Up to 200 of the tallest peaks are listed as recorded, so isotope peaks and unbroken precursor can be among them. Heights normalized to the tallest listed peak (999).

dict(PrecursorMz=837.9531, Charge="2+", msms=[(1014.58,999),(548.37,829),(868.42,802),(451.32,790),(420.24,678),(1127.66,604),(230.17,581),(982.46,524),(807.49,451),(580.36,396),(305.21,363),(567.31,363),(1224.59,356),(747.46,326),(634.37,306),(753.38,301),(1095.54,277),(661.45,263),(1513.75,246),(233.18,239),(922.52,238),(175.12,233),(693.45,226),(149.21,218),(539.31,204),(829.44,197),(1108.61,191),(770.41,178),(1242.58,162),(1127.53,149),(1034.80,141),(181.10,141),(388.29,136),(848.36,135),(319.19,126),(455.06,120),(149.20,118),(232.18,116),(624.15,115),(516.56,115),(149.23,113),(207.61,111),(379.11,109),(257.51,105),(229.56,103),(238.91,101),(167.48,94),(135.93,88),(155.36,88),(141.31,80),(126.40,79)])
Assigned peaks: 451.32: y(1); 580.36: y(2); 693.45: y(3); 807.49: y(4); 922.52: y(5); 1108.61: y(6); 420.24: b(1); 567.31: b(2); 753.38: b(3); 868.42: b(4); 982.46: b(5); 1095.54: b(6); 1224.59: b(7); 539.31: a(2); 829.44: prec-NH3^2+; 305.21: cleaved tag
Leading candidate: (tmtpro)-DFWDNLEK(tmtpro)
Probability correct: 0.99
Other contenders: nothing close
Mods: a TMTpro tag on the N-terminus and a TMTpro tag on K8
Formula: C65[13C]14H117N13[15N]4O22
Theoretical neutral mass: 1673.8910 Da
Precursor mass error: +0.4 ppm
Share of listed intensity explained: 45%
Bond coverage: 7 of 7
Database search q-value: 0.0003
Protein: Apolipoprotein A-I (Apoa1, Q00623)
Protein positions: 93-100
Protein's organism: Mus musculus
Measured neutral mass: 1673.892 Da
Residues the ladder does not order: none

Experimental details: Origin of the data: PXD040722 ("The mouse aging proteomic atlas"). Sample from Mus musculus. Sample conditions: strain: C57BL/6J; genotype: wild type; mixed in run: ages 6, 15, 24 and 30 months. For digestion, trypsin was used. What were the spectra measured on? Orbitrap Fusion Lumos.